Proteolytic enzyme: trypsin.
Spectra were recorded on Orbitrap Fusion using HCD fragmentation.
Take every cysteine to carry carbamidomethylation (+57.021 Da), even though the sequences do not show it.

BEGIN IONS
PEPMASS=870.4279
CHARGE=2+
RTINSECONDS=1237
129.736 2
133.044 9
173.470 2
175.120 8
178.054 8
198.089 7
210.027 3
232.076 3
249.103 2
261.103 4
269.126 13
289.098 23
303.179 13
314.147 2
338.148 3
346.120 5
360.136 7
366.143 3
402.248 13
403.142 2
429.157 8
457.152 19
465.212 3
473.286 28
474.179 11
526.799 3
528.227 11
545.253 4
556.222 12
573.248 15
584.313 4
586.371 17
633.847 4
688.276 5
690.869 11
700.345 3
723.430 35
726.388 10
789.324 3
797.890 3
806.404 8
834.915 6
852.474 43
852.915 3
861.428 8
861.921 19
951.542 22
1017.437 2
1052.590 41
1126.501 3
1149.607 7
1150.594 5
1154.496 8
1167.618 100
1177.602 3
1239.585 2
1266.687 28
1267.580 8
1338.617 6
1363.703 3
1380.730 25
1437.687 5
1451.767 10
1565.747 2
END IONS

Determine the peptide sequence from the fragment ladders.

The precursor has m/z 870.4279 and charge 2+, which gives a neutral mass of 1738.841 Da.

Here is the y series, read from the C-terminus and starting from water plus a proton (19.018):
y1 175.120: +156.102 = R
y2 303.179: +128.059 = Q
y3 402.248: +99.069 = V
y4 473.286: +71.038 = A
y5 586.371: +113.085 = L/I
y6 723.430: +137.059 = H
y7 852.474: +129.044 = E
y8 951.542: +99.068 = V
y9 1052.590: +101.048 = T
y10 1167.618: +115.028 = D
y11 1266.687: +99.069 = V
y12 1380.730: +114.043 = N
y13 1451.767: +71.037 = A
Last y ion to whole peptide (MH+): 288.08 = a gap, perhaps C(+57.02) + Q

Here is the b series, read from the N-terminus and starting from a proton (1.007):
b(n) 289.098: +288.091 = a gap, perhaps C(+57.02) + Q
b(n) 360.136: +71.038 = A
b(n) 474.179: +114.043 = N
b(n) 573.248: +99.069 = V
b(n) 688.276: +115.028 = D
b(n) 789.324: +101.048 = T
b(n) 1017.437: +228.113 = a gap, perhaps D + L/I, or E + V, or M + P
b(n) 1154.496: +137.059 = H
b(n) 1267.580: +113.084 = L/I
b(n) 1338.617: +71.037 = A
b(n) 1437.687: +99.070 = V
b(n) 1565.747: +128.060 = Q
Subtract the last b ion from the whole peptide (MH+, less water): 156.09 = R

Putting the steps together: {288.091}ANVDTVEHLAVQR. This is not a full sequence. L stands for leucine or isoleucine, which have the same mass.

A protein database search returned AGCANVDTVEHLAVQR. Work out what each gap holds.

Gap 288.091 -> AGC[Carbamidomethyl] (288.089)
Peptide mass: 1738.842 Da (calculated).

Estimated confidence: secure, 99%
Fragment assignments: 1167.618 (y10) | 852.474 (y7) | 1052.590 (y9) | 723.430 (y6) | 473.286 (y4) | 1266.687 (y11) | 1380.730 (y12) | 289.098 (b3) | 951.542 (y8) | 861.921 (prec-NH3(2+)) | 457.152 (b5-NH3) | 586.371 (y5) | 573.248 (b6) | 402.248 (y3) | 303.179 (y2) | 556.222 (b6-NH3) | 690.869 (y12(2+)) | 474.179 (b5) | 726.388 (y13(2+)) | 1451.767 (y13) | 133.044 (Imm-C(cam)) | 175.120 (y1) | 806.404 (y14(2+)) | 861.428 (prec-H2O(2+)) | 1267.580 (b12) | 1154.496 (b11) | 1149.607 (y10-H2O) | 360.136 (b4) | 1338.617 (b13) | 834.915 (y15(2+)) | 346.120 (int(CAN)) | 1150.594 (y10-NH3) | 688.276 (b7) | 1437.687 (b14) | 261.103 (a3) | 633.847 (y11(2+)) | 584.313 (y10(2+)) | 545.253 (a6) | 1363.703 (y12-NH3) | 232.076 (int(CA)) | 526.799 (y9(2+)) | 789.324 (b8) | 1126.501 (a11) | 797.890 (y14-NH3(2+)) | 1239.585 (a12) | 1565.747 (b15) | 1017.437 (b10) | 403.142 (int(GCAN))